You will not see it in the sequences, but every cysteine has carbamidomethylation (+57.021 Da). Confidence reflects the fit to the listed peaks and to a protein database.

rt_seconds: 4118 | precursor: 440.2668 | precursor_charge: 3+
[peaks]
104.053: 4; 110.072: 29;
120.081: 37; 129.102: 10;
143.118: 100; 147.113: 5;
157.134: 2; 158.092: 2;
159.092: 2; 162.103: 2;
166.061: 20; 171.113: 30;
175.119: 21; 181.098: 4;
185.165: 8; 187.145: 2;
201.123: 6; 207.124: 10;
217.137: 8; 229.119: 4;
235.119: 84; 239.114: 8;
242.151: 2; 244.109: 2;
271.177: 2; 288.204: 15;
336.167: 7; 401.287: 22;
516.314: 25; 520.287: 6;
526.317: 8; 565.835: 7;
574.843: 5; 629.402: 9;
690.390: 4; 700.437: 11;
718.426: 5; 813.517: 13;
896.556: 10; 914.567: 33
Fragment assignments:
ion	m/z
y1	175.119
y2	288.204
y3	401.287
y4	516.314
y5	629.402
y6	700.437
y7	813.517
y8	914.567
y9(2+)	526.317
y10(2+)	574.843
b2	171.113
b7	690.390
y1-NH3	158.092
y2-NH3	271.177
y8-H2O	896.556
y10-H2O(2+)	565.835
a2	143.118
int. LD-CO	201.123
int. PH-CO	207.124
int. LD	229.119
int. PH	235.119
int. HT	239.114
int. PHT	336.167
int. PHTLA	520.287
immonium H	110.072
Assignment: AVPHTLALDILR
Match confidence: 99%
PTMs: none | Formula: C60H103N17O16 | Monoisotopic mass: 1317.7769 Da | Bond coverage: 10 of 11 | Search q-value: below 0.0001 | Species: Myxococcus xanthus | Order not shown by the fragments: A1-V2

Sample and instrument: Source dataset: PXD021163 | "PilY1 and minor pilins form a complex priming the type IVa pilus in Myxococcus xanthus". The sample is from Myxococcus xanthus DK 1622. The protease here was trypsin. Instrument used: Q Exactive.